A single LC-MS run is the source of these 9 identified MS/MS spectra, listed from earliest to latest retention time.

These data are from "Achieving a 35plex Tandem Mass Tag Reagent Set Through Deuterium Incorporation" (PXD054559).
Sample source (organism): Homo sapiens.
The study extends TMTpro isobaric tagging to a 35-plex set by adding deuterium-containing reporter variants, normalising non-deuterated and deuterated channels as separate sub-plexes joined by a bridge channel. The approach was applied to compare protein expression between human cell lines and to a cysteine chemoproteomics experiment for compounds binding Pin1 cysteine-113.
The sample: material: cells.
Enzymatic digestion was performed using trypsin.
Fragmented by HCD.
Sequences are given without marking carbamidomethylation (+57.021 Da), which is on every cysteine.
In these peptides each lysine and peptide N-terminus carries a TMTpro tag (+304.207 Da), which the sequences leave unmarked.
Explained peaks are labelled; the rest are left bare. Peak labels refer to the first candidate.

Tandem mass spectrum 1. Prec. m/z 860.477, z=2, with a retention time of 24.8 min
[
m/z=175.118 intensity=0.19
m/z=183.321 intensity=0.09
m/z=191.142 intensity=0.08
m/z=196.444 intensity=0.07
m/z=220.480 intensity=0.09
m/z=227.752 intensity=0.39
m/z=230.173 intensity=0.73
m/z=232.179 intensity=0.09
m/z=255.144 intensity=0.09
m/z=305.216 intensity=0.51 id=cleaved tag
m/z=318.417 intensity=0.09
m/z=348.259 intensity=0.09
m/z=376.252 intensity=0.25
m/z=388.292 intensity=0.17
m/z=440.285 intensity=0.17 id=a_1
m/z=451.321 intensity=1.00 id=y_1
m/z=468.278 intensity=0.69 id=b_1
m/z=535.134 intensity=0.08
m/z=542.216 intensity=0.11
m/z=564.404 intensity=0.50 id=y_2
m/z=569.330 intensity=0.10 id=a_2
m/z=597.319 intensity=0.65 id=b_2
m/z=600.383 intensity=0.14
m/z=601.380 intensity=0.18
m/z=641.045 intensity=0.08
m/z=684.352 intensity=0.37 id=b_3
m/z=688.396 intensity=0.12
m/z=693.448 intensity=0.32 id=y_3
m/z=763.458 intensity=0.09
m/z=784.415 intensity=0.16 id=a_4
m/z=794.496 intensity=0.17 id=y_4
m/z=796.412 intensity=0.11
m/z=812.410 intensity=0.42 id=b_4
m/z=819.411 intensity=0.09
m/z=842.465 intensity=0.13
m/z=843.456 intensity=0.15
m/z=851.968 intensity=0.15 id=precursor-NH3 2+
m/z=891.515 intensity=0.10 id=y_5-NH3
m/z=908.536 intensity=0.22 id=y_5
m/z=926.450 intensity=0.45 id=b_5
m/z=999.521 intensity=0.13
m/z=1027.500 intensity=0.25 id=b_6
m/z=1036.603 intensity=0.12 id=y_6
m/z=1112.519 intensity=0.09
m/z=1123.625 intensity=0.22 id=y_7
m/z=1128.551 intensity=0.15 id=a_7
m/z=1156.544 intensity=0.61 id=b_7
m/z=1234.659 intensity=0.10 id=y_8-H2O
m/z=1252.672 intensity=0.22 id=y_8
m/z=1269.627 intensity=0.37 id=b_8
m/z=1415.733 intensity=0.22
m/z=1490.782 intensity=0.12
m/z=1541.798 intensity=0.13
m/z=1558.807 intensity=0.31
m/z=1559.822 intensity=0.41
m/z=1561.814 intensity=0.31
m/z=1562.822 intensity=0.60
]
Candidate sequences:
1. YESQNTELK, high, 99%
Mods: only the fixed ones
Theoretical neutral mass: 1718.9336 Da
Cleavages seen: 8 of 8
Protein match: Zinc finger protein 768 (ZNF768, Q9H5H4)
Protein's organism: Homo sapiens
Order not shown by the fragments: none

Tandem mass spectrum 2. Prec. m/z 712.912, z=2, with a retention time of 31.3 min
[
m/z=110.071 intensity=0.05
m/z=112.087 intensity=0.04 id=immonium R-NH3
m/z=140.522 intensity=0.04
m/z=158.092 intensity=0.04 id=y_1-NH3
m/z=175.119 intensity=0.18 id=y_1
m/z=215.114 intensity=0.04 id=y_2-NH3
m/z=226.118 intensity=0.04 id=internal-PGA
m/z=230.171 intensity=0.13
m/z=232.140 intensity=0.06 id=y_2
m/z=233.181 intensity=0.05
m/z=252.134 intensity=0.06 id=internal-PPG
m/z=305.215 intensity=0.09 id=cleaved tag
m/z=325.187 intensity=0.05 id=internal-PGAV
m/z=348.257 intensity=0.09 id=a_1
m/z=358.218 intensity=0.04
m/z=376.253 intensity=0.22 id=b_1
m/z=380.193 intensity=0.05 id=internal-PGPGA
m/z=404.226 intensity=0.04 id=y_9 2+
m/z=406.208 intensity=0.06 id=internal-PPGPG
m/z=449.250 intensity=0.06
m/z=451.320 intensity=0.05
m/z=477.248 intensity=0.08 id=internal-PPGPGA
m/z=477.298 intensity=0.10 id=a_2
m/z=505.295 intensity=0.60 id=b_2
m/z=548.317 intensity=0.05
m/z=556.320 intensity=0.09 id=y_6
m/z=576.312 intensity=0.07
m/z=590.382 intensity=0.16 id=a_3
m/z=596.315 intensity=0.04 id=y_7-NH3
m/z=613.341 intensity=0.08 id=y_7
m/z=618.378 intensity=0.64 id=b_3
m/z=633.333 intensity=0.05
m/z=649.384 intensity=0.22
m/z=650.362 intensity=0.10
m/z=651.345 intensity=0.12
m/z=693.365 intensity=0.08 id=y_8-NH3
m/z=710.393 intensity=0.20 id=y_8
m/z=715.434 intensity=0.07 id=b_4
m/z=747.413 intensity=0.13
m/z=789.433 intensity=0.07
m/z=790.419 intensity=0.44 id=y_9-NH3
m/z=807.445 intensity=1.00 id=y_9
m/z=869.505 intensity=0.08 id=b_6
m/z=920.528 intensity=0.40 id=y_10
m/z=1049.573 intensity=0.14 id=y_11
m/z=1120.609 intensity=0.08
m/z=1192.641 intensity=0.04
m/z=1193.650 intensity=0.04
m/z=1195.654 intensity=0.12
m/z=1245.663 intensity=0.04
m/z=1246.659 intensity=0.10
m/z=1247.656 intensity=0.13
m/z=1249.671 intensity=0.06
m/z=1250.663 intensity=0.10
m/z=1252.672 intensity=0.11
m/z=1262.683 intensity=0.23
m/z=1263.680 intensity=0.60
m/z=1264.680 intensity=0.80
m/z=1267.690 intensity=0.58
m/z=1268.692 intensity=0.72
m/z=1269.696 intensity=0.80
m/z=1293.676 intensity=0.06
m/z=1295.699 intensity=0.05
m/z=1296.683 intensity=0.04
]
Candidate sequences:
1. AELPPGPGAVGR, high, 99%
Mods: only the fixed ones
Theoretical neutral mass: 1423.8108 Da
Cleavages seen: 8 of 11
Protein match: Translation initiation factor eIF2B subunit delta (EIF2B4, Q9UI10)
Protein's organism: Homo sapiens
Order not shown by the fragments: P7-V10

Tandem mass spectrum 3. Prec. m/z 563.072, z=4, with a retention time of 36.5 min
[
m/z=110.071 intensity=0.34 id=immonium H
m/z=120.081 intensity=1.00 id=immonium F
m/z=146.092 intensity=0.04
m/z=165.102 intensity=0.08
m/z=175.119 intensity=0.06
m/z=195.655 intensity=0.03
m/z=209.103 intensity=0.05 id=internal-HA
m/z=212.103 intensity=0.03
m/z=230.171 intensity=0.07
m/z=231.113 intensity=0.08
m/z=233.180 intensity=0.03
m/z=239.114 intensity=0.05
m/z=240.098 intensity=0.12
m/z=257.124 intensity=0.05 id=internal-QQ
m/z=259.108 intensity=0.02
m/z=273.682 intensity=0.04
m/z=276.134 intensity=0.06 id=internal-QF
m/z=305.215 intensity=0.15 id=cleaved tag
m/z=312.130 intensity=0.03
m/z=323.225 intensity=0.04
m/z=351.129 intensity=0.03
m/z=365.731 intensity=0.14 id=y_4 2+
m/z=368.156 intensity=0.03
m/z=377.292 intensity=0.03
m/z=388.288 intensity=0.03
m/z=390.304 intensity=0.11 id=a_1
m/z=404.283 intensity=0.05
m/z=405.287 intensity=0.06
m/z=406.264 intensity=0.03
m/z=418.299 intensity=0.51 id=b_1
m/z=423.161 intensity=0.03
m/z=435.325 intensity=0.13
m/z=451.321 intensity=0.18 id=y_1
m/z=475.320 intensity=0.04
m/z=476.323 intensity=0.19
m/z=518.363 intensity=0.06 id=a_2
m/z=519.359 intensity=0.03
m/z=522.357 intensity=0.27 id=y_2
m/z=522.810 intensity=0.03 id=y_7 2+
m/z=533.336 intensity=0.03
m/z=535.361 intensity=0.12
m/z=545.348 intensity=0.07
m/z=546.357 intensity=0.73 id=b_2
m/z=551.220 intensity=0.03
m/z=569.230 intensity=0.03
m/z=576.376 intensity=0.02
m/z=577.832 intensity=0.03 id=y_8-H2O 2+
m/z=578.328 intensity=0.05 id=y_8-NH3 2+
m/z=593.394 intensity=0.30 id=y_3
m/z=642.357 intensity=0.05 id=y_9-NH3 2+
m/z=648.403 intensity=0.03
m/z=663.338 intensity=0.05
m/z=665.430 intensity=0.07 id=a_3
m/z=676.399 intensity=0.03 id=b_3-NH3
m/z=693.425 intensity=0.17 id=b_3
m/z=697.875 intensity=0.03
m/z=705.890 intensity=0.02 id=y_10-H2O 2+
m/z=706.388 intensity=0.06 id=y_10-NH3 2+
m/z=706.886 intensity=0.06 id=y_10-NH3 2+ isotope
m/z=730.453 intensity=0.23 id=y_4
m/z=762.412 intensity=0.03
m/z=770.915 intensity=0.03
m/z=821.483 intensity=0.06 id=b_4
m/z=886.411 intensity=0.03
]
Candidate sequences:
1. LQFQQQQNSIHAAK, high, 99%
Mods: only the fixed ones
Theoretical neutral mass: 2248.2573 Da
Cleavages seen: 9 of 13
Protein match: Zinc finger CCCH domain-containing protein 14 (ZC3H14, Q6PJT7)
Protein's organism: Homo sapiens
Order not shown by the fragments: N8-I10

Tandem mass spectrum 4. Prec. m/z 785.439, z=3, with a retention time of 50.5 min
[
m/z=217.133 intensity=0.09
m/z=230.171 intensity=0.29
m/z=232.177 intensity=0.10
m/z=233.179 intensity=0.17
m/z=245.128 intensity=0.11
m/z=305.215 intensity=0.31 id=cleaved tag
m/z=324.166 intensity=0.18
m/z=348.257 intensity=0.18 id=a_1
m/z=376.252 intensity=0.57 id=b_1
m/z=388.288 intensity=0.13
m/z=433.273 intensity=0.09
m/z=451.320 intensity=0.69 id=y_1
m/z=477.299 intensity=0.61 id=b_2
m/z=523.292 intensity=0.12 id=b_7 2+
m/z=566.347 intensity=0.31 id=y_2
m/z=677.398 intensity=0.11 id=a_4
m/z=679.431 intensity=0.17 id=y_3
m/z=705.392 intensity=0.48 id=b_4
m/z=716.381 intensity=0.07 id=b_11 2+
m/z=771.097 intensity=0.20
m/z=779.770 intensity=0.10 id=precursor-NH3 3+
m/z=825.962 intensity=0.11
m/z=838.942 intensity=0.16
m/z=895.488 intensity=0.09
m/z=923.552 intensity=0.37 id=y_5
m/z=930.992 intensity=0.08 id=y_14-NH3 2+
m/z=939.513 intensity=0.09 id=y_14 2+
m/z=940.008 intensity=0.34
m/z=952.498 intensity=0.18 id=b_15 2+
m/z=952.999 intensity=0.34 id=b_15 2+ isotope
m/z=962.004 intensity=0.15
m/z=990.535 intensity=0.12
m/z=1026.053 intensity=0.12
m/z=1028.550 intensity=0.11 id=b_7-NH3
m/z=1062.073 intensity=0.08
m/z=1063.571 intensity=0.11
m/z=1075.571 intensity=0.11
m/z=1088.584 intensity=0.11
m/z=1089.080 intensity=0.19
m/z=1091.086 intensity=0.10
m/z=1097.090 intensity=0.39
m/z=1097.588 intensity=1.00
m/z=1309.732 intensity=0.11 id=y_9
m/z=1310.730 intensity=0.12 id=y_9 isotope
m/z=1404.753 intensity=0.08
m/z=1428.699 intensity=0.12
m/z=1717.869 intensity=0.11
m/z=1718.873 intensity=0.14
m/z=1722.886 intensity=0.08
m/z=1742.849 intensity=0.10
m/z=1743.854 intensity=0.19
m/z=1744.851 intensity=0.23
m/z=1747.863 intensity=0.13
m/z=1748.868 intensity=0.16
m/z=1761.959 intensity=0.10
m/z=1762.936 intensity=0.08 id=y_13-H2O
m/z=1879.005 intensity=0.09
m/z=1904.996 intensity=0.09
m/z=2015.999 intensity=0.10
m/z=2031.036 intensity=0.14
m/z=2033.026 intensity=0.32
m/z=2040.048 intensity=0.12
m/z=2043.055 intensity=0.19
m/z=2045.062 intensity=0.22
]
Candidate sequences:
1. ATPMPSRPSTTPFIDK, high, 99%
Mods: only the fixed ones
Theoretical neutral mass: 2353.2961 Da
Cleavages seen: 8 of 15
Protein match: Microtubule-associated protein 4 (MAP4, P27816)
Protein's organism: Homo sapiens
Order not shown by the fragments: P3-M4, P5-R7, P8-T11, P12-F13

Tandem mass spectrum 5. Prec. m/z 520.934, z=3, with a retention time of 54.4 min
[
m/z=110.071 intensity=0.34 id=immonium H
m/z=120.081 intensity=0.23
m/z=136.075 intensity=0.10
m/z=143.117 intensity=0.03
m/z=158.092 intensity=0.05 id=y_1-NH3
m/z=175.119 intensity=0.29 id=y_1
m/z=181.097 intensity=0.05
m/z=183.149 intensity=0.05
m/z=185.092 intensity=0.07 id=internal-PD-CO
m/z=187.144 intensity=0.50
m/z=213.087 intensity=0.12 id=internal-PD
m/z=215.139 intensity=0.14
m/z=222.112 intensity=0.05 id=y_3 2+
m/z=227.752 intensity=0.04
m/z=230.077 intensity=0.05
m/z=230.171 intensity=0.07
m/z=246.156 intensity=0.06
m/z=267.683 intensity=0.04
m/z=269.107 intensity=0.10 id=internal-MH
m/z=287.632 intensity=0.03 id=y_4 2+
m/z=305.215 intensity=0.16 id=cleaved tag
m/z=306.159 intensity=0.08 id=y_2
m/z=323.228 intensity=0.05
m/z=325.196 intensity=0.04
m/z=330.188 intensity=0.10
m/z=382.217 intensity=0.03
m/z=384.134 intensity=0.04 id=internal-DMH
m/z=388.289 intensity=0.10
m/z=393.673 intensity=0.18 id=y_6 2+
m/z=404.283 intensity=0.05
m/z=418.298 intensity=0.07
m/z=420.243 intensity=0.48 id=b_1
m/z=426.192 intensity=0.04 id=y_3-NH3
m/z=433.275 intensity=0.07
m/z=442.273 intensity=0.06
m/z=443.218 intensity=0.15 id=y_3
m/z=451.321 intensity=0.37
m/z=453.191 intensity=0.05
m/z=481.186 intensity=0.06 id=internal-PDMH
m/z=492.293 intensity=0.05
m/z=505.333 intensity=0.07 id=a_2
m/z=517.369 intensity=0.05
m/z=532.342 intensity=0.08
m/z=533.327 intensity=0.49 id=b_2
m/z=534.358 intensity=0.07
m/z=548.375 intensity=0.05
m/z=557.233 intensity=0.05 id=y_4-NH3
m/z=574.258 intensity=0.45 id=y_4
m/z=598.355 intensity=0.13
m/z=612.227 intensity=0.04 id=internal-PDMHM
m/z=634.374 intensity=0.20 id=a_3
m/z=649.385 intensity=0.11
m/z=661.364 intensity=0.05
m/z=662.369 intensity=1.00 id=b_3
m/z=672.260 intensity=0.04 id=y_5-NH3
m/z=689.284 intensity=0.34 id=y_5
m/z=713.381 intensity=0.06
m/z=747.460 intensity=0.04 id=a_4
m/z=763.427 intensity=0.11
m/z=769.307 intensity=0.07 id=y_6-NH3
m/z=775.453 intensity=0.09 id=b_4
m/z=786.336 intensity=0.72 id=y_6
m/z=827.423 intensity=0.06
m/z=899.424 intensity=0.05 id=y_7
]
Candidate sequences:
1. DLELPDMHMR, high, 99%
Mods: only the fixed ones
Theoretical neutral mass: 1559.7761 Da
Cleavages seen: 9 of 9
Protein match: Polyhomeotic-like protein 2 (PHC2, Q8IXK0)
Protein's organism: Homo sapiens
Order not shown by the fragments: none

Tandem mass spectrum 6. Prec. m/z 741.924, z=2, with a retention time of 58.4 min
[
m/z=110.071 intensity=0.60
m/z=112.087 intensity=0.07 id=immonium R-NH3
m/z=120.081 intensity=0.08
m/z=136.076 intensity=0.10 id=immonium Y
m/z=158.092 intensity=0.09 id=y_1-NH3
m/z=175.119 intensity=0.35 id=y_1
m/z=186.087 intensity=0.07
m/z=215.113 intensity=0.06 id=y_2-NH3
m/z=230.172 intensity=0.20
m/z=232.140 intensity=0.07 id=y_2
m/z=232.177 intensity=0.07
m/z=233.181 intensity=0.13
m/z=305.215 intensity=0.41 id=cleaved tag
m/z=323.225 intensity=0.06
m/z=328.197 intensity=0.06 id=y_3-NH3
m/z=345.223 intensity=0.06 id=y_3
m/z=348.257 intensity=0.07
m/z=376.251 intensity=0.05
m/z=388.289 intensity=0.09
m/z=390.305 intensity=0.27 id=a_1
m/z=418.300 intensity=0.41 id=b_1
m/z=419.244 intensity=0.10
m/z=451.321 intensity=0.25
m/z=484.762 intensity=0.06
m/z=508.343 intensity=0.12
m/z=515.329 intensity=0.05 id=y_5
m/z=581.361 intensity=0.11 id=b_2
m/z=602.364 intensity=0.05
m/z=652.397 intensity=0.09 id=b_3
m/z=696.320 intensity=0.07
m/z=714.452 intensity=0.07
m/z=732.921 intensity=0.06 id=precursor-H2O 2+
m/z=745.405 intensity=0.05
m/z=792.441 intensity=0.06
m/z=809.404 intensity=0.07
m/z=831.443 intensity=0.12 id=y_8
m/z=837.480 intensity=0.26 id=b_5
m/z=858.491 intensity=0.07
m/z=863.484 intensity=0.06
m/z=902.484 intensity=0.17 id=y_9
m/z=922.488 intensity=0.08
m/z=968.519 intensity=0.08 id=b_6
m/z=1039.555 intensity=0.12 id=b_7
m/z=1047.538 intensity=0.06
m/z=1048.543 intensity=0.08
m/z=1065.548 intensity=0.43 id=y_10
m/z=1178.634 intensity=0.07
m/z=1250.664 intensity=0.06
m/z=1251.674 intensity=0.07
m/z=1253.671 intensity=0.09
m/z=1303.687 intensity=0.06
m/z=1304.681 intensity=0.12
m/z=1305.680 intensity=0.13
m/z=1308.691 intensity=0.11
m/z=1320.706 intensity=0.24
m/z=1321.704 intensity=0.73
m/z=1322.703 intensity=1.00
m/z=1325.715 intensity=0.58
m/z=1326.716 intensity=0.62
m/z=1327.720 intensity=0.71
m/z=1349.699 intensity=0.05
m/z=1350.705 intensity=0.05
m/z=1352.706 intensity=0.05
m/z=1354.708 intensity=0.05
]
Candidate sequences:
1. IYAGQMAVLGR, high, 99%
Mods: only the fixed ones
Theoretical neutral mass: 1481.8349 Da
Cleavages seen: 9 of 10
Protein match: NADPH-dependent 3-demethoxyubiquinone 3-hydroxylase, mitochondrial (COQ7, Q99807)
Protein's organism: Homo sapiens
Order not shown by the fragments: G4-Q5

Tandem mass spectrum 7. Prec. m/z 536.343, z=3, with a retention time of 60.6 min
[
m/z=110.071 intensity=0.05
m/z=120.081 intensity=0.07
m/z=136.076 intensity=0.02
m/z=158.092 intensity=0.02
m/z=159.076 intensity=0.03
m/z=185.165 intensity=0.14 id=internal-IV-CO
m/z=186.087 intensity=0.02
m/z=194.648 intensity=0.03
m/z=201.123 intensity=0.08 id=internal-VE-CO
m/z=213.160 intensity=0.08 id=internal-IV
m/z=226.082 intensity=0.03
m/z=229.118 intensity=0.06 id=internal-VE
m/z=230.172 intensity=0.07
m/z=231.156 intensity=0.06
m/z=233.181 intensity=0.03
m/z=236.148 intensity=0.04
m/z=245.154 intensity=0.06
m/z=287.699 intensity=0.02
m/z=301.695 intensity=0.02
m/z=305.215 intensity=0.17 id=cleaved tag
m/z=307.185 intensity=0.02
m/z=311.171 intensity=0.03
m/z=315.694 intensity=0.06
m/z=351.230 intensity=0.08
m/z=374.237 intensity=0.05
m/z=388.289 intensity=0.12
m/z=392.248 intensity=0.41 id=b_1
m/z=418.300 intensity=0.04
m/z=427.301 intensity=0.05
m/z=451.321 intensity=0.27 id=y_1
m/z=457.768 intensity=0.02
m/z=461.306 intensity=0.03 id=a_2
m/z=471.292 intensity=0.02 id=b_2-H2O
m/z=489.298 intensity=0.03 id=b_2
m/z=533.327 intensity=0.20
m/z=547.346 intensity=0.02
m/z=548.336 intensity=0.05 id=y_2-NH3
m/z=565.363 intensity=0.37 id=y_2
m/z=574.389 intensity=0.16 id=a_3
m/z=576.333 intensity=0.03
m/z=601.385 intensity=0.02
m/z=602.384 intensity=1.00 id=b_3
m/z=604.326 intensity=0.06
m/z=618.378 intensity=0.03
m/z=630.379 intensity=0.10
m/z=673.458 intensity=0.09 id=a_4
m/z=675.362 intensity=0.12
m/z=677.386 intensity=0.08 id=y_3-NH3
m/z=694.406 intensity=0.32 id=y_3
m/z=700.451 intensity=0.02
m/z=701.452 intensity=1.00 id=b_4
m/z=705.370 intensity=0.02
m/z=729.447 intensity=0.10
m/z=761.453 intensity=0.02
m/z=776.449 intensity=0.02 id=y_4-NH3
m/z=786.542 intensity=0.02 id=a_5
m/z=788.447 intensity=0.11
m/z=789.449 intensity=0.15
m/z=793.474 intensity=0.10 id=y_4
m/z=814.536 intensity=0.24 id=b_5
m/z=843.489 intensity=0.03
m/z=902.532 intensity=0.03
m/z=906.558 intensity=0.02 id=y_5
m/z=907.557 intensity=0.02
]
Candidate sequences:
1. SPIVLVENK, fairly high, 90%
Mods: only the fixed ones
Theoretical neutral mass: 1605.9951 Da
Cleavages seen: 8 of 8
Protein match: Protein prenyltransferase alpha subunit repeat-containing protein 1 (PTAR1, Q7Z6K3)
Protein's organism: Homo sapiens
Order not shown by the fragments: none

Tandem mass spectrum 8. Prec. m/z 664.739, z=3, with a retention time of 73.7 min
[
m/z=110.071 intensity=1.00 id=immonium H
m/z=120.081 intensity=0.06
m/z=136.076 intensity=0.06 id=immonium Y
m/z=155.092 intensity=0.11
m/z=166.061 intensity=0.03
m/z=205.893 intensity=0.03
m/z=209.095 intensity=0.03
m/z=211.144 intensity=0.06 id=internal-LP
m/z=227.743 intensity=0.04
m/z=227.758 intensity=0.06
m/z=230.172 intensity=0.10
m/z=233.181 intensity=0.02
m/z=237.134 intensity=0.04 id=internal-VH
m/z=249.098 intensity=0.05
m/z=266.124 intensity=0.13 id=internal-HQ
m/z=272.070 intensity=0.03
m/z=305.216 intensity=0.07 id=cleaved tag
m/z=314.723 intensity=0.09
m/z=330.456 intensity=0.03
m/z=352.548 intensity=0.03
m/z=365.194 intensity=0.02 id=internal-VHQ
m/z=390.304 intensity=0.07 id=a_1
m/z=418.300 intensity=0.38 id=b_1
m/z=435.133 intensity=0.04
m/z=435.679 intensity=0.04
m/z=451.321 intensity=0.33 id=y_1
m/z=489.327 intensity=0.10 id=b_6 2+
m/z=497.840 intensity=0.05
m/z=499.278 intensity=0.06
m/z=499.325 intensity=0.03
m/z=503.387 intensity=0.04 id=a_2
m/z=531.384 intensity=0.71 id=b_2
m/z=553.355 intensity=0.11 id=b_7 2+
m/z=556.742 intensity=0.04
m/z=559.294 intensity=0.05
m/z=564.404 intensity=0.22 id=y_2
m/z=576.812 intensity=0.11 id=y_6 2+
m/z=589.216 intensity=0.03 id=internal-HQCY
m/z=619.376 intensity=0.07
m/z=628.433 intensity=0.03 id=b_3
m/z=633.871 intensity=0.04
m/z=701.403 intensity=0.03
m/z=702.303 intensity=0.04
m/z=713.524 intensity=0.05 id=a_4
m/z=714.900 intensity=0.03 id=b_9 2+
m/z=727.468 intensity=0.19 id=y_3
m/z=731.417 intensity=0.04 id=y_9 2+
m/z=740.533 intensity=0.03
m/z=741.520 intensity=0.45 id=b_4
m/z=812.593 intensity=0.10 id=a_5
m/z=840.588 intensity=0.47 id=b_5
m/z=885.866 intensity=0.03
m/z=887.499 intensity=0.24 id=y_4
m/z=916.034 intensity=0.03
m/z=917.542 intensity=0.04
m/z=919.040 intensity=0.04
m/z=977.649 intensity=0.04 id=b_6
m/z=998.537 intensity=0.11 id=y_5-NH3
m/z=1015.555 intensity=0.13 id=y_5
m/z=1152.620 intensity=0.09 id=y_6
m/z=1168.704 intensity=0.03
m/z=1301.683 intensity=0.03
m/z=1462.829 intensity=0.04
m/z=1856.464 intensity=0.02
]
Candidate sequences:
1. LLPLVHQCYLK, high, 99%
Mods: only the fixed ones
Theoretical neutral mass: 1991.1887 Da
Cleavages seen: 10 of 10
Protein match: Glutaredoxin-2, mitochondrial (GLRX2, Q9NS18)
Protein's organism: Homo sapiens
Order not shown by the fragments: none

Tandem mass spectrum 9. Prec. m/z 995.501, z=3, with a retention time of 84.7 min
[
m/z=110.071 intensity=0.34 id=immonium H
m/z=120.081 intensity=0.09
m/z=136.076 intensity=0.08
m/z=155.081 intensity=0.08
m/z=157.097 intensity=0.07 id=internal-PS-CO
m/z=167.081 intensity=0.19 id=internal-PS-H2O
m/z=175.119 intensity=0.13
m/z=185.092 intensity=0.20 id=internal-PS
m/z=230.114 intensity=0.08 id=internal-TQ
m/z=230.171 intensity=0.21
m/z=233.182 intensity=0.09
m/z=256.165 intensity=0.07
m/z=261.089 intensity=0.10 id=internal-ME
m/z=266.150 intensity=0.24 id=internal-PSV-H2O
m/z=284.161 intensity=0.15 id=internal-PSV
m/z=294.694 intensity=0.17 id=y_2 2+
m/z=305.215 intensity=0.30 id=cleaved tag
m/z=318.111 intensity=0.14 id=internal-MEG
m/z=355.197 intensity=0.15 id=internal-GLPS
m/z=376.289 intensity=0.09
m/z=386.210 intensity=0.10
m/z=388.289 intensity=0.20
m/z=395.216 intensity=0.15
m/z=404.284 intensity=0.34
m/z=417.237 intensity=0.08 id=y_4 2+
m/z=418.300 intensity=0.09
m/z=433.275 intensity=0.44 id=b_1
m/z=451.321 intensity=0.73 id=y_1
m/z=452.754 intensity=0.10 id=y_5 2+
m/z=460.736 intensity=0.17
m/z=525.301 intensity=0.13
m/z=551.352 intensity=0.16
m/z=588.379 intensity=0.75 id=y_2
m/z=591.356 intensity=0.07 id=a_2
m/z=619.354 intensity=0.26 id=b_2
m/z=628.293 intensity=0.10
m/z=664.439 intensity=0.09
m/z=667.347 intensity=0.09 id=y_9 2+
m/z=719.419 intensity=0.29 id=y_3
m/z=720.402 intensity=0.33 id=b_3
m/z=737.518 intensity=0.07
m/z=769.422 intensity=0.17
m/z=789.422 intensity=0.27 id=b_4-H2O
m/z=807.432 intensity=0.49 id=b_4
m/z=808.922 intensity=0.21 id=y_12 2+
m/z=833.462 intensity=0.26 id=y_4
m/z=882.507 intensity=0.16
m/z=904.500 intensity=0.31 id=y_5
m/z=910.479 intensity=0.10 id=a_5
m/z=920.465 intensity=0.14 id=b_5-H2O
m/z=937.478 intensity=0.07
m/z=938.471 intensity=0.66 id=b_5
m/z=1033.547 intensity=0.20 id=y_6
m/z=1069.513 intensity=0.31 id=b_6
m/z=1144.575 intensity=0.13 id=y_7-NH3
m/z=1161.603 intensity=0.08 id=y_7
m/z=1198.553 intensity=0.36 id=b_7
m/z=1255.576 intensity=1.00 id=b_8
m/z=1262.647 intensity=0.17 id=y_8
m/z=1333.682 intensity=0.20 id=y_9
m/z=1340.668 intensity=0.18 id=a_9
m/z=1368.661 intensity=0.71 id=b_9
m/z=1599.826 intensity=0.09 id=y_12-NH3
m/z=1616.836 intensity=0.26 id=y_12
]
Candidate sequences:
1. QWTSMMEGLPSVATQEANMHK, high, 99%
Mods: only the fixed ones
Theoretical neutral mass: 2983.4851 Da
Cleavages seen: 18 of 20
Protein match: Trinucleotide repeat-containing gene 6B protein (TNRC6B, Q9UPQ9)
Protein's organism: Homo sapiens
Order not shown by the fragments: P10-V12